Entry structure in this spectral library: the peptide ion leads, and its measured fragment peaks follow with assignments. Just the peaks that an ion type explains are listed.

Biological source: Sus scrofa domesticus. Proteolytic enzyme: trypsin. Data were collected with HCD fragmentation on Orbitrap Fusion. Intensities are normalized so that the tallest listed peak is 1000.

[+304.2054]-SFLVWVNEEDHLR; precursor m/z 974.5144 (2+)
```
  110.07 61 <H immonium>
  158.09 18 <y1-NH3>
  159.09 18 <W immonium>
  175.12 250 <y1>
  223.16 24 <int HL-CO>
  251.15 38 <int HL>
  271.18 16 <y2-NH3>
  288.20 148 <y2>
  364.24 23 <a1>
  392.24 189 <b1>
  408.24 55 <y3-NH3>
  425.26 1000 <y3>
  511.32 79 <a2>
  521.30 84 <b2-H2O>
  522.28 44 <y4-H2O>
  523.27 36 <y4-NH3>
  539.31 195 <b2>
  540.29 111 <y4>
  624.40 77 <a3>
  652.39 256 <b3>
  669.33 41 <y5>
  751.46 184 <b4>
  895.39 19 <y7-NH3>
  909.54 24 <a5>
  912.41 43 <y7>
  937.55 52 <b5>
  965.51 31 <prec-H2O(2+)>
  1011.48 44 <y8>
  1036.61 31 <b6>
  1197.57 92 <y9>
  1296.63 47 <y10>
  1409.71 32 <y11>
  1523.75 19 <b10>
  1556.78 20 <y12>
  1557.77 23 <y12 isotope>
  1643.81 61 <b11-NH3>
  1644.82 75 <b11-NH3 isotope>
```
Estimated probability: 0.99